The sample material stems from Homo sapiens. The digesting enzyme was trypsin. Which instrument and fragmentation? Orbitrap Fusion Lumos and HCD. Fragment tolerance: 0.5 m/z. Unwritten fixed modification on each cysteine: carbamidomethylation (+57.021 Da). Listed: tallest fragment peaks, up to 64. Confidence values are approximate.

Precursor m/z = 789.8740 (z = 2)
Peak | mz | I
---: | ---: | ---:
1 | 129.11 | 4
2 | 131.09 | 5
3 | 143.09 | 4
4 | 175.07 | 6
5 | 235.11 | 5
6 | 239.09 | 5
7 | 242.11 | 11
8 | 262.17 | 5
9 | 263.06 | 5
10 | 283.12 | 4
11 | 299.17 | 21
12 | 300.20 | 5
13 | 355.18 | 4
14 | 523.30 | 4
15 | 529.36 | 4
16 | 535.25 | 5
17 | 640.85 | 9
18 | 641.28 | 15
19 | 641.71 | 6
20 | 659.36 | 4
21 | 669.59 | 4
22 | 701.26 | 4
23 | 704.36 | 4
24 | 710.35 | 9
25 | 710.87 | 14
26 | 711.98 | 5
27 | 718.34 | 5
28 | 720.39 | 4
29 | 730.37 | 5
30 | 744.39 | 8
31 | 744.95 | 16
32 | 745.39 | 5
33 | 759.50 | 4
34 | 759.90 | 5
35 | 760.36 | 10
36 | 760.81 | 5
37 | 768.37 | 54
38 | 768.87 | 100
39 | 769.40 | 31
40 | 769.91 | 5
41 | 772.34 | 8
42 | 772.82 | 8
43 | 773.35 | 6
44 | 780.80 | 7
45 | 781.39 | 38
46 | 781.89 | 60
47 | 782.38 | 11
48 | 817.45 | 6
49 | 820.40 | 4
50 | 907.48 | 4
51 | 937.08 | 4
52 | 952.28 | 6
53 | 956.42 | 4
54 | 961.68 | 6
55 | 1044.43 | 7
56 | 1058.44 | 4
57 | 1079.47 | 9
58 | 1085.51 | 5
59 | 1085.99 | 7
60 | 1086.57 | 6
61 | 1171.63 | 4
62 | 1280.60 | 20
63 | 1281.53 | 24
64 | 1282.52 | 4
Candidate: (carb)-VRPGFCFHLCSR
Estimated confidence: 85%
Runners-up: something unlisted [15%]
PTMs: carbamylation on the N-terminus; Elemental formula: C68H103N23O17S2; Monoisotopic mass: 1577.7344 Da; Precursor error: -0.6 ppm; Explained intensity: 14%; Bond coverage: 7 of 11; Protein: ATP-dependent RNA helicase A (DHX9, Q08211); Precursor neutral mass: 1577.733 Da
Fragment annotation: 299.17 = b_2, 1280.60 = y_10, 641.28 = y_10++, 760.36 = b_6, 1044.43 = b_8, 175.07 = y_1, 535.25 = y_4, 262.17 = y_2, 907.48 = b_7, 143.09 = b_1